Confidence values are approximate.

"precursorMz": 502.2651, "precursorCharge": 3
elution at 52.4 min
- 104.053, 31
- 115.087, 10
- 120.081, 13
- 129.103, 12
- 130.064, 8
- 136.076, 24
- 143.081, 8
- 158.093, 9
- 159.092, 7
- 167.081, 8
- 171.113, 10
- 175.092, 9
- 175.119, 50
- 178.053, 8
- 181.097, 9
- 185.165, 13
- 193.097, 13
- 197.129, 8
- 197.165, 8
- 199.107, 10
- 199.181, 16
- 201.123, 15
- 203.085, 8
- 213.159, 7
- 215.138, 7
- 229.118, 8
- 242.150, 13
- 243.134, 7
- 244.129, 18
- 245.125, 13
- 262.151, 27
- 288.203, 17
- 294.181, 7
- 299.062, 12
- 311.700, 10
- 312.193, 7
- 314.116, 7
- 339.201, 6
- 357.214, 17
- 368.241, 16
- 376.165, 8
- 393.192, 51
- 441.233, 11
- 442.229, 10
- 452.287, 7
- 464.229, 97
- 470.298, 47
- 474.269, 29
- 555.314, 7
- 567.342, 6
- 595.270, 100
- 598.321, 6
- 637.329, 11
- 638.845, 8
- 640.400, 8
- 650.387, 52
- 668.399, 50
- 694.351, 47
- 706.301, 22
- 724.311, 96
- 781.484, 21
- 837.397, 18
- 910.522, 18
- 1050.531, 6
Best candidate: KDLLPTIEMAMSR, high, 99%
Mods: none | Chemical formula: C64H113N17O20S2 | Theoretical neutral mass: 1503.7789 Da | Matched intensity: 70% | Bonds covered: 10 of 12 | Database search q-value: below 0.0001 | From protein: Transcriptional regulatory protein PdtaR (FRAAL4619, Q0RGX5) | Residues: 114-126 | Observed mass: 1503.773 Da
Matched peaks: immonium M (104.053) | y1-NH3 (158.093) | internal PT-CO (171.113) | y1 (175.119) | internal PT-H2O (181.097) | internal TI-H2O (197.129) | internal PT (199.107) | internal DL-CO (201.123) | internal MA (203.085) | internal TI (215.138) | internal DL (229.118) | internal IE (243.134) | b2 (244.129) | y2-NH3 (245.125) | y2 (262.151) | internal LPT-H2O (294.181) | internal LPT (312.193) | b3-H2O (339.201) | b3 (357.214) | y3-NH3 (376.165) | y3 (393.192) | internal PTIE (441.233) | b4-H2O (452.287) | y4 (464.229) | b4 (470.298) | y5 (595.270) | a6 (640.400) | b6-H2O (650.387) | b6 (668.399) | y6-H2O (706.301) | y6 (724.311) | b7 (781.484) | y7 (837.397) | b8 (910.522)

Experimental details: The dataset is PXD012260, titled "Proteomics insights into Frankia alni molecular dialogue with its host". The sample originates from Frankia alni ACN14a. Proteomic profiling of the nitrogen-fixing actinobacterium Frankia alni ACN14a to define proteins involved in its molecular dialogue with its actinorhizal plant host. Sample details: strain: ACN14a. Protease for the digest: trypsin. Instrument: Q Exactive.